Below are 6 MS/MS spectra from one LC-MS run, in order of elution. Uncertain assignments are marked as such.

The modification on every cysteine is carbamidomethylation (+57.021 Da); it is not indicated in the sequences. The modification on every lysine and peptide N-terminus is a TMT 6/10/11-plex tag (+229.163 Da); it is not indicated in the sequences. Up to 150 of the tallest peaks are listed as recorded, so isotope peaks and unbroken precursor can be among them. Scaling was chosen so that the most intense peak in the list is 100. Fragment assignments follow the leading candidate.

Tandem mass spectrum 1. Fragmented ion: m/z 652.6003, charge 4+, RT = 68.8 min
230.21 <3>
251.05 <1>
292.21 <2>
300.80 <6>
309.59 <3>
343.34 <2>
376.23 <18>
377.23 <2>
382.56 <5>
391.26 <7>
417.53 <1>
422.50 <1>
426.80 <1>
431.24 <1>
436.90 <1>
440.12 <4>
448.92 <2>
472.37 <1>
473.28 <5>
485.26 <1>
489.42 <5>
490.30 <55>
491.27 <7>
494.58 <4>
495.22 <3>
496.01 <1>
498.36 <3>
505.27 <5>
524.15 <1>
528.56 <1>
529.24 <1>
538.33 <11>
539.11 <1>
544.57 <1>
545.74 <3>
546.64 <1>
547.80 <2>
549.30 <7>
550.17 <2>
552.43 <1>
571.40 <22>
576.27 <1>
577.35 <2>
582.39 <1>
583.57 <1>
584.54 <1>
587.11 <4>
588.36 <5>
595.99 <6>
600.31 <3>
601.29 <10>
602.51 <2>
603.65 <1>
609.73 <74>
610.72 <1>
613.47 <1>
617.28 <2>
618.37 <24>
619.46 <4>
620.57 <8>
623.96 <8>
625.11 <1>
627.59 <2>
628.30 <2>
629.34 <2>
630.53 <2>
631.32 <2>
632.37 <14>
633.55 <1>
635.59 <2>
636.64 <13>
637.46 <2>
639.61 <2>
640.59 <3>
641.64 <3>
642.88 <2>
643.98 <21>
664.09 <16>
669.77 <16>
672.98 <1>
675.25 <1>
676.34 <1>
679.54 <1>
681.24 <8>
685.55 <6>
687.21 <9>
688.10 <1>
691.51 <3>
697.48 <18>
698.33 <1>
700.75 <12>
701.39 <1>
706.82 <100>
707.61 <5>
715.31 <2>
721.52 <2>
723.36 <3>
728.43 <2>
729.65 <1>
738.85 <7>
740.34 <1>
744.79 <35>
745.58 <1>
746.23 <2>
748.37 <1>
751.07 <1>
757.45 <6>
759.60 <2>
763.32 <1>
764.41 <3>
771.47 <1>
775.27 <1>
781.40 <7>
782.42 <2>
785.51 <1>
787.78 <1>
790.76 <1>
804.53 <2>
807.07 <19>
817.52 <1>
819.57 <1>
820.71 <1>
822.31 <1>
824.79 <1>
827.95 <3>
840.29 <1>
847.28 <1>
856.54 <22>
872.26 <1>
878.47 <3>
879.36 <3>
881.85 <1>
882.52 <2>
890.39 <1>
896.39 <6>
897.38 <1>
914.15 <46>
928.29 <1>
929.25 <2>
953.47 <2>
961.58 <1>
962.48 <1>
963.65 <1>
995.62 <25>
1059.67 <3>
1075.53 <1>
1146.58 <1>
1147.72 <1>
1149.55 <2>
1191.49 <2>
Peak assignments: 376.23 [y1+], 490.30 [y2+], 618.37 [y3+], 781.40 [y4+], 391.26 [y4++], 896.39 [y5+], 759.60 [y11++], 827.95 [y12++], 687.21 [y16+++], 549.30 [b3+], 545.74 [b8++], 700.75 [b11++], 757.45 [b12++], 807.07 [b13++], 538.33 [b13+++], 856.54 [b14++], 571.40 [b14+++], 914.15 [b15++], 609.73 [b15+++], 1059.67 [b17++], 706.82 [b17+++], 473.28 [y2-NH3+], 600.31 [y3-H2O+], 601.29 [y3-NH3+], 764.41 [y4-NH3+], 878.47 [y5-H2O+], 664.09 [b16+++ or b10-NH3++], 744.79 [b18+++ or y18+++], 995.62 [y6+ or b16++], 491.27 [y2+ isotope], 550.17 [b3+ isotope], 619.46 [y3+ isotope], 782.42 [y4+ isotope], 897.38 [y5+ isotope]
Ranking:
  M[Oxidation]GDFGSIHRPGIVVDYQNK [secure]

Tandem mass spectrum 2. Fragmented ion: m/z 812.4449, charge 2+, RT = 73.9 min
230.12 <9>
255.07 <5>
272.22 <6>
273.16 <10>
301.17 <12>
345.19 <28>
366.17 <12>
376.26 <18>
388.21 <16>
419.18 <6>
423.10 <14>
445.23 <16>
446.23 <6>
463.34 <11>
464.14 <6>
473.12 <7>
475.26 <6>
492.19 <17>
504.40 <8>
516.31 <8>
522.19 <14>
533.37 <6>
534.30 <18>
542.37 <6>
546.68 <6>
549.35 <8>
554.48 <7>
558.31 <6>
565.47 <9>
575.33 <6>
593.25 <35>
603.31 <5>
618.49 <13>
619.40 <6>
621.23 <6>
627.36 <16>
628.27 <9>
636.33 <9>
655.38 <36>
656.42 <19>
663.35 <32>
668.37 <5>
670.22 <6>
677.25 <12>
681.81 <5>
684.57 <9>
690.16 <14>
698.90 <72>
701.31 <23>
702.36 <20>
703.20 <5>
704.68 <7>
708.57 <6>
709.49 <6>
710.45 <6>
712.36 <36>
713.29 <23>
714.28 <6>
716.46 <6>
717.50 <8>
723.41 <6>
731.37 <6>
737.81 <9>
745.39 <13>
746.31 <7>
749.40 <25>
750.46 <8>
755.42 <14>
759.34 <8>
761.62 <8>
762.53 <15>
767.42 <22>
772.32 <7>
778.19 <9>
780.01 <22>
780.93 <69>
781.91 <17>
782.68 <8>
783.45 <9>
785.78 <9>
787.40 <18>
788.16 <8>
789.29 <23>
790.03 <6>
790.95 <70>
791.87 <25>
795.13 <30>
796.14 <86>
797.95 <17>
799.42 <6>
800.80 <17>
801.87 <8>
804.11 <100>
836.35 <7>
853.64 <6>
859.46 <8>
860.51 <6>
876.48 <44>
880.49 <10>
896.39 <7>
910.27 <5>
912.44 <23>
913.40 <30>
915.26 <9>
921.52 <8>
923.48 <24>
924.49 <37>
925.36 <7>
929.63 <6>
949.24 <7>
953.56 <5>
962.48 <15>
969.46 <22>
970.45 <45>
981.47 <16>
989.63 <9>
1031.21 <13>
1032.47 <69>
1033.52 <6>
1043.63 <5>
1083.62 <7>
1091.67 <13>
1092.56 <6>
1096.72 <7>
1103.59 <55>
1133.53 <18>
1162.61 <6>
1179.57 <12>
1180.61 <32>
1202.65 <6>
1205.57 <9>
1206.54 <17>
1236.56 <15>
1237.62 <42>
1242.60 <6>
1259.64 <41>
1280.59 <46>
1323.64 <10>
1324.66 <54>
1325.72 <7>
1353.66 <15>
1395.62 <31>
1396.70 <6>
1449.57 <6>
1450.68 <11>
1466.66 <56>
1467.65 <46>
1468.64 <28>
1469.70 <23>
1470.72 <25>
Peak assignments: 272.22 [y2+], 419.18 [y3+], 533.37 [y4+], 701.31 [y6+], 912.44 [y8+], 969.46 [y9+], 1179.57 [y11+], 1236.56 [y12+], 1323.64 [y13+], 301.17 [b1+], 388.21 [b2+], 445.23 [b3+], 542.37 [b4+], 655.38 [b5+], 712.36 [b6+], 923.48 [b8+], 1091.67 [b10+], 1205.57 [b11+], 255.07 [y2-NH3+], 516.31 [y4-NH3+], 1162.61 [y11-NH3+], 273.16 [a1+], 627.36 [a5+], 446.23 [b3+ isotope], 656.42 [b5+ isotope], 1092.56 [b10+ isotope]
Ranking:
  ASGPLGPNPANFPR [probable]

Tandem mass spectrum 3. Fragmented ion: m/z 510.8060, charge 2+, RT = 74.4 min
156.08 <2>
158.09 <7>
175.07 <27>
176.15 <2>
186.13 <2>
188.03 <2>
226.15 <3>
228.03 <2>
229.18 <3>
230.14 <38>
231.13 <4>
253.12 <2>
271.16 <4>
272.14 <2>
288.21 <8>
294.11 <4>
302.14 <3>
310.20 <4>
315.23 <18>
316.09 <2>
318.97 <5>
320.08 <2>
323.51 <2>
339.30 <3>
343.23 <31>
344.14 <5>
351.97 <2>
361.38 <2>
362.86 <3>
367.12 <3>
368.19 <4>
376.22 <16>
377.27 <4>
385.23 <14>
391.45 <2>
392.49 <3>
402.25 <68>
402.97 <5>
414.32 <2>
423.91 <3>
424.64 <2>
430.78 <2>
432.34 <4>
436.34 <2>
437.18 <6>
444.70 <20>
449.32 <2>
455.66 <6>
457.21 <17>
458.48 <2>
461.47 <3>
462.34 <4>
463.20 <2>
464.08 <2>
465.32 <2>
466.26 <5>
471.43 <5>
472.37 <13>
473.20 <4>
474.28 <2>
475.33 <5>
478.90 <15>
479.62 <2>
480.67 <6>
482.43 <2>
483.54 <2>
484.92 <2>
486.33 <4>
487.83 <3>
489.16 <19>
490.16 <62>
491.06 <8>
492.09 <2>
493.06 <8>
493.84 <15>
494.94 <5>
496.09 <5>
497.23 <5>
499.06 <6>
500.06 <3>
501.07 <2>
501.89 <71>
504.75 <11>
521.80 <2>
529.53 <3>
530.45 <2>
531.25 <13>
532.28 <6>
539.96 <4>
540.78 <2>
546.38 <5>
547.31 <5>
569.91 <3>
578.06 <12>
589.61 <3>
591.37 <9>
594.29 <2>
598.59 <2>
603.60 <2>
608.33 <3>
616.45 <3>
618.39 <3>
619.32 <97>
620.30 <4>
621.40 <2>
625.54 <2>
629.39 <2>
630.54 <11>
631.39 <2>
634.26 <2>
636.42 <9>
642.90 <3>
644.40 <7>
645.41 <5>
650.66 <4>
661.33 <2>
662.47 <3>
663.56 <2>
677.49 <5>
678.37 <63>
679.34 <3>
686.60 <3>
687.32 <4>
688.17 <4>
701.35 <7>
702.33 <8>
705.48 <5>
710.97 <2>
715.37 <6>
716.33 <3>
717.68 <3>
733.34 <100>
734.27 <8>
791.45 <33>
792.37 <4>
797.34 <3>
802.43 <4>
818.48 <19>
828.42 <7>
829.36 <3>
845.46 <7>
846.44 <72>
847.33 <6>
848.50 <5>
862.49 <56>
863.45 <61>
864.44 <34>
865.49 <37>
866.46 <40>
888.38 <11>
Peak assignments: 175.07 [y1+], 272.14 [y2+], 343.23 [y3+], 531.25 [y5+], 644.40 [y6+], 490.16 [b2+], 591.37 [b3+], 678.37 [b4+], 846.44 [b6+], 158.09 [y1-NH3+], 472.37 [b2-H2O+], 828.42 [b6-H2O+], 462.34 [a2+], 818.48 [a6+], 501.89 [p-H2O++], 473.20 [b2-H2O+ isotope], 491.06 [b2+ isotope], 532.28 [y5+ isotope], 679.34 [b4+ isotope], 829.36 [b6-H2O+ isotope], 847.33 [b6+ isotope]
Ranking:
  FLTSAPR [outside chance]

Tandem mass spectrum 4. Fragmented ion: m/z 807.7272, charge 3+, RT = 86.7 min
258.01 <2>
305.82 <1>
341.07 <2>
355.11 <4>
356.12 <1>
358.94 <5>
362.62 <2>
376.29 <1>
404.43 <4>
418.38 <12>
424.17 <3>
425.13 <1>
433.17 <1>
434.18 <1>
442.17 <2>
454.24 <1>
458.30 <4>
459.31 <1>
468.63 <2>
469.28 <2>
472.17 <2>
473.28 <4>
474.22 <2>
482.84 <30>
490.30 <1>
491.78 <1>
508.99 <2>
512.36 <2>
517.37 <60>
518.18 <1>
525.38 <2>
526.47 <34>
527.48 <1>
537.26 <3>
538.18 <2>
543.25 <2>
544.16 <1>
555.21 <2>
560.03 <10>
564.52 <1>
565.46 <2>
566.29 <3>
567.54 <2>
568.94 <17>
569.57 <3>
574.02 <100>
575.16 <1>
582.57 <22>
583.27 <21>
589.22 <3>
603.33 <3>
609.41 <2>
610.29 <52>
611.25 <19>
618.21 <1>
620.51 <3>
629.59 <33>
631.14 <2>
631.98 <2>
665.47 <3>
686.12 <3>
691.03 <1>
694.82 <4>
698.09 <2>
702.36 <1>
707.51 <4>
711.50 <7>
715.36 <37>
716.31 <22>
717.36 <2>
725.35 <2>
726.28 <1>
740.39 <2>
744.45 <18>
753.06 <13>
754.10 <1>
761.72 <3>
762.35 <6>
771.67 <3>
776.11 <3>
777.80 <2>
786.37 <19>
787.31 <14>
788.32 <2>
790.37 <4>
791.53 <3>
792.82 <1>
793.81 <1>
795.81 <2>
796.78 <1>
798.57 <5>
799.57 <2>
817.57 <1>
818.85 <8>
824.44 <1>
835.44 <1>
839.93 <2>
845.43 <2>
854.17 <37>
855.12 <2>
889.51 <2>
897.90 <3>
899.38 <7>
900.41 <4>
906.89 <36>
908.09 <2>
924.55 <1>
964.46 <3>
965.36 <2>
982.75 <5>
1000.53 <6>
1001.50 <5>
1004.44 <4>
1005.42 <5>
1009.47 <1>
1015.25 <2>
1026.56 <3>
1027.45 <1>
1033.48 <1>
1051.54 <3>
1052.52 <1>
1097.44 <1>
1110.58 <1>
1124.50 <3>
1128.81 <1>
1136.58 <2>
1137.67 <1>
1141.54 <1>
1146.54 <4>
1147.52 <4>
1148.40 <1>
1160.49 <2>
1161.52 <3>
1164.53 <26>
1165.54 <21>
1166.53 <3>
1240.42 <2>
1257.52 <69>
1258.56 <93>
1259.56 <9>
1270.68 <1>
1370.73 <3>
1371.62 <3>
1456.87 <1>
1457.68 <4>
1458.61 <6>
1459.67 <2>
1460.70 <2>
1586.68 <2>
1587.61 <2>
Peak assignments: 458.30 [y3+], 715.36 [y5+], 786.37 [y6+], 899.38 [y7+], 1000.53 [y8+], 1160.49 [y9+], 1257.52 [y10+], 629.59 [y10++], 1370.73 [y11+], 1457.68 [y12+], 906.89 [y15++], 473.28 [b3+], 610.29 [b4+], 418.38 [b6++], 964.46 [b7+], 482.84 [b7++], 1051.54 [b8+], 526.47 [b8++], 1164.53 [b9+], 582.57 [b9++], 711.50 [b11++], 818.85 [b13++], 854.17 [b14++], 1146.54 [b9-H2O+], 574.02 [b9-H2O++], 753.06 [b12-H2O++], 459.31 [y3+ isotope], 611.25 [b4+ isotope], 716.31 [y5+ isotope], 900.41 [y7+ isotope], 965.36 [b7+ isotope], 1052.52 [b8+ isotope], 1165.54 [b9+ isotope]
Ranking:
  EGGHPQESLPCTLAPCPWR [secure]

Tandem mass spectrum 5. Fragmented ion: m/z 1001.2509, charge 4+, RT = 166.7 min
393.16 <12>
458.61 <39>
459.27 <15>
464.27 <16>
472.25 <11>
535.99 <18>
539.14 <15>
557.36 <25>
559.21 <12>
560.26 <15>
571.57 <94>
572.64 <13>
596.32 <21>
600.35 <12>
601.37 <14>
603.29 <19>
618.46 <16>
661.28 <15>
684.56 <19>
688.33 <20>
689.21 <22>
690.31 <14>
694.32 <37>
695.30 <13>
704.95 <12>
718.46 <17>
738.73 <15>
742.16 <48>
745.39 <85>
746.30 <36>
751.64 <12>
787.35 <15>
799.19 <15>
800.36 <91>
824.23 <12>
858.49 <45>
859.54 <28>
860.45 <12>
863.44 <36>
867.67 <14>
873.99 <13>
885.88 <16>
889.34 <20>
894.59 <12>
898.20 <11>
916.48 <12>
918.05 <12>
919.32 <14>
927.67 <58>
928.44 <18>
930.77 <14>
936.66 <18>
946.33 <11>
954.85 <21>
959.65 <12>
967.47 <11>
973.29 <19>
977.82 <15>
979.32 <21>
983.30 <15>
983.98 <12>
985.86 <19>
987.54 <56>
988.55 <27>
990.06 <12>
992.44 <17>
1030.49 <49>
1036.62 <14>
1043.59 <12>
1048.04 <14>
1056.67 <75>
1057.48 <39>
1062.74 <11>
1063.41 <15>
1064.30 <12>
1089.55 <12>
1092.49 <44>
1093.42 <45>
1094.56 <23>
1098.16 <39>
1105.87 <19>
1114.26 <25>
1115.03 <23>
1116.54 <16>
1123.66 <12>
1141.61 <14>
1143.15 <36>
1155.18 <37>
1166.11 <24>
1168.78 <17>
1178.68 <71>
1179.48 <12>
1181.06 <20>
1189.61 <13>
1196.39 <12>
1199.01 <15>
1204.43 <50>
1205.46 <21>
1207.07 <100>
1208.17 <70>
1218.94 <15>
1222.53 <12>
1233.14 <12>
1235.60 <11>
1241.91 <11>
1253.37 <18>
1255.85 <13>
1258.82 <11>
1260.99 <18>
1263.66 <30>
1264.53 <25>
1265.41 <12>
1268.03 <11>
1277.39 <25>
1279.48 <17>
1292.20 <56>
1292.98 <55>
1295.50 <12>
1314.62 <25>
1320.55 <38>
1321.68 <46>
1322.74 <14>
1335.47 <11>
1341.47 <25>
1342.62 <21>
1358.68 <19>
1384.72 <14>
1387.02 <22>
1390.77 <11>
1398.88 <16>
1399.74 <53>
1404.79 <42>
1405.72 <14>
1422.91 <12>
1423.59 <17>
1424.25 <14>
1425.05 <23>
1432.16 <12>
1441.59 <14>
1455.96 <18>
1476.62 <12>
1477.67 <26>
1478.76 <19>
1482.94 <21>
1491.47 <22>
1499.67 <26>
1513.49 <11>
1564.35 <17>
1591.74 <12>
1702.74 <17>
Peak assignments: 393.16 [y3+], 464.27 [y4+], 601.37 [y5+], 688.33 [y6+], 745.39 [y7+], 858.49 [y8+], 1092.49 [y10+], 1320.55 [y12+], 1476.62 [y14+], 824.23 [y16++], 559.21 [b3+], 916.48 [b4+], 535.99 [b6++], 1141.61 [b7+], 571.57 [b7++], 684.56 [b9++], 1482.94 [b10+], 742.16 [b10++], 863.44 [b12++], 927.67 [b13++], 1056.67 [b15++], 1114.26 [b16++], 1178.68 [b17++], 1207.07 [b18++], 1263.66 [b19++], 1292.20 [b20++], 1455.96 [b23++], 1123.66 [b7-H2O+], 746.30 [y7+ isotope], 859.54 [y8+ isotope]
Ranking:
  ISEKPGAPEDNQEEEDEGLGVDLSFIGSHAFAR [secure]

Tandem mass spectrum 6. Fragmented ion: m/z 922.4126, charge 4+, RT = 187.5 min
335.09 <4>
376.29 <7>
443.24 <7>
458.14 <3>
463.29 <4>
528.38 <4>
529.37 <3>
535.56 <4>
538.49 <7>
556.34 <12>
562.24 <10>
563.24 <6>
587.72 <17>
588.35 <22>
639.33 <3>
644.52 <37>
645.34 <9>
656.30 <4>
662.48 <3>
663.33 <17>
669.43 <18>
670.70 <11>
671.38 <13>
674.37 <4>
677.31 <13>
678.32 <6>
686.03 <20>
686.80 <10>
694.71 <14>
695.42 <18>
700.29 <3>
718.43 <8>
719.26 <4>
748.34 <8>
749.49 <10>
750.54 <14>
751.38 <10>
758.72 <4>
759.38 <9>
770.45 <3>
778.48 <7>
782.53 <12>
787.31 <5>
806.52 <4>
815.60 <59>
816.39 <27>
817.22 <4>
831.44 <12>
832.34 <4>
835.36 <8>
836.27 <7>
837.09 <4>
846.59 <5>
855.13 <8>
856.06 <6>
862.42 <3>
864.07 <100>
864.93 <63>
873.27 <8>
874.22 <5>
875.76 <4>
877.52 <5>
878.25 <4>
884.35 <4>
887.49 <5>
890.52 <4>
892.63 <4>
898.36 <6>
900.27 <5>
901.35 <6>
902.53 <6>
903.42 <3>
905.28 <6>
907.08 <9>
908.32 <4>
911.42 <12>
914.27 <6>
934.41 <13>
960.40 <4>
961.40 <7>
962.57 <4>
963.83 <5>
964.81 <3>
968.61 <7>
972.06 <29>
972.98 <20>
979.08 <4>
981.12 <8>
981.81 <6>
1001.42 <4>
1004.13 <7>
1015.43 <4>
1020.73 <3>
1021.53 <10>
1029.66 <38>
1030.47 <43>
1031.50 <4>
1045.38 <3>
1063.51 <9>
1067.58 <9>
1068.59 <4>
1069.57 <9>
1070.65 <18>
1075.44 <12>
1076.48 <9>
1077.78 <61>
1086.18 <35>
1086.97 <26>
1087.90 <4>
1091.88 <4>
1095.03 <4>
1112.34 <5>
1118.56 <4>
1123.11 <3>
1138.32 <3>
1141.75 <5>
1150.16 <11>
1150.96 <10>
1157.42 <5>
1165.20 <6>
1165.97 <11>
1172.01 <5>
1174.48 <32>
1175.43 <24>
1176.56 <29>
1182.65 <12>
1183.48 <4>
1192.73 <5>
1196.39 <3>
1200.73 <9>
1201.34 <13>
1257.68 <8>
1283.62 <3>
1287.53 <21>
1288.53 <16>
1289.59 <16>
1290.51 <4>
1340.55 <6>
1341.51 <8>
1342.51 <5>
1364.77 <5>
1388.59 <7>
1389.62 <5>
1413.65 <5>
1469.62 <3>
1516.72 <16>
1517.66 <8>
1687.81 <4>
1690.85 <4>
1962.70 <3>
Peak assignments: 335.09 [y2+], 562.24 [y4+], 677.31 [y5+], 748.34 [y6+], 835.36 [y7+], 1069.57 [y9+], 1340.55 [y12+], 670.70 [y12++], 864.07 [y15++], 1086.18 [y19++], 1150.16 [y20++], 1200.73 [y21++], 831.44 [b6+], 960.40 [b7+], 1075.44 [b8+], 1174.48 [b9+], 1287.53 [b10+], 644.52 [b10++], 1388.59 [b11+], 1516.72 [b12+], 700.29 [b5-H2O+], 1157.42 [b9-NH3+], 815.60 [y14++ or b13++], 972.06 [y17++ or b16-H2O++], 1029.66 [b17++ or y18++], 678.32 [y5+ isotope], 832.34 [b6+ isotope], 1076.48 [b8+ isotope], 1175.43 [b9+ isotope], 1288.53 [b10+ isotope], 1389.62 [b11+ isotope], 1517.66 [b12+ isotope]
Ranking:
  NDGDSIEDVLTQIDSEPECPSSFSSADNLCR [secure]

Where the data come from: The analysed material came from Homo sapiens. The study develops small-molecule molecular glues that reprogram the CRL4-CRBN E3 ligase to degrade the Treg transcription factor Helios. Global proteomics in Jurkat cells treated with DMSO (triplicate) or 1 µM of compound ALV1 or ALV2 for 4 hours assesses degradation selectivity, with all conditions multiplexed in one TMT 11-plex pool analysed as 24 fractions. Sample details: run type: fraction series; strain: Jurkat; material: cells; health: T-cell acute lymphoblastic leukemia cell line; time: 4 hours; tmt channels: vehicle (DMSO) x3, ALV1 1 µM, ALV2 1 µM; fraction: 4. Digested with trypsin. The spectra come from Orbitrap Fusion Lumos, and fragmentation was by CID. Fragment m/z values are accurate only to about 0.5.